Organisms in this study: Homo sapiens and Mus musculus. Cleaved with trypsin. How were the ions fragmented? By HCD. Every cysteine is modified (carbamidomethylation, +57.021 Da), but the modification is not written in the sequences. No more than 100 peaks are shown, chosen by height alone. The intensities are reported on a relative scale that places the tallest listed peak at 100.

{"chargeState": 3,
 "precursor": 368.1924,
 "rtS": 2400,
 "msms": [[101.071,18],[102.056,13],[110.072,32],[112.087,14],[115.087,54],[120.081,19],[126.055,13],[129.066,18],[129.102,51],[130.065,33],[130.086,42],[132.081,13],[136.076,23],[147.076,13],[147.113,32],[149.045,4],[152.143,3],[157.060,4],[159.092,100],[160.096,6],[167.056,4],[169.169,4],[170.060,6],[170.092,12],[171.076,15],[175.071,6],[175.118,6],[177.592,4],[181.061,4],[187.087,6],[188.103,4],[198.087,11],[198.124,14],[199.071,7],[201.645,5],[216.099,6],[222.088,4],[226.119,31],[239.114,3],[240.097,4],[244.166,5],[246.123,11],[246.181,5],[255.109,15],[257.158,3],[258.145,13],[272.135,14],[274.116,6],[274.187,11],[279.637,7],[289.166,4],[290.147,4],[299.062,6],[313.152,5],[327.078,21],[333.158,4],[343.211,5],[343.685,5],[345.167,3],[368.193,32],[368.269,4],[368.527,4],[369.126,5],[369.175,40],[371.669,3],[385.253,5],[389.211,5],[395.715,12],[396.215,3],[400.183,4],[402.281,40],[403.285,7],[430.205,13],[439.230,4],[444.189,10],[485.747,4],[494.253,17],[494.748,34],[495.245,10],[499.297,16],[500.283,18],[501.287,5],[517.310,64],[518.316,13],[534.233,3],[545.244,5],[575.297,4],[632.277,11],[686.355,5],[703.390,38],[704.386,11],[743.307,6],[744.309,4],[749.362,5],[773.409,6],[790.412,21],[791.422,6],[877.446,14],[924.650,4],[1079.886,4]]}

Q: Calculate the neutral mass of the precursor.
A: The neutral mass is 1101.555 Da, from (m/z − 1.00728) × 3.

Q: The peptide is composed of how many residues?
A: 9 residues long.

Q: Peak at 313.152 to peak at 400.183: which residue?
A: The difference is 87.031, which corresponds to serine (S), residue mass 87.032.

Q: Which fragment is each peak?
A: W immonium (159.092); y4 (517.310); y1-H2O (129.102); y1-NH3 (130.086); y3 (402.281); y5 (703.390); y8-NH3²⁺ (494.748); prec³⁺ (368.193); y1 (147.113); b2 (226.119); Q immonium (101.071); y4-NH3 (500.283); y8-H2O²⁺ (494.253); y4-H2O (499.297); internal-DR (272.135); R-NH3 immonium (112.087); y7 (877.446); a2 (198.124); y4 iso1 (518.316); internal-SS-CO (147.076); y6²⁺ (395.715); internal-QS-H2O (198.087); y8-NH3²⁺ iso1 (495.245); y3 iso1 (403.285); internal-QS (216.099); W immonium iso1 (160.096); internal-SS (175.071); b3 (313.152); y5-NH3²⁺ (343.685); y3²⁺ (201.645); y2 (246.181); internal-SWDR (545.244); y4-NH3 iso1 (501.287); y3-NH3 (385.253); b4 (400.183); y7²⁺ (439.230); internal-QS-CO (188.103); prec³⁺ iso1 (368.527); internal-SS-H2O (157.060); y6²⁺ iso1 (396.215)

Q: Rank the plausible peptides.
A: PQSSWDRVK
Confidence: 0.99

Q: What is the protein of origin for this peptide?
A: Apolipoprotein A-I (APOA1, P15497, Bos taurus), residues 27 to 35.

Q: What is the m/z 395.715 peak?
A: The annotation at m/z 395.715 is y6²⁺, which stands for the last 6 residues (SWDRVK), charge 2+.

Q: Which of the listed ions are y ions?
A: y1, y2, y3, y4, y5, y6 and y7.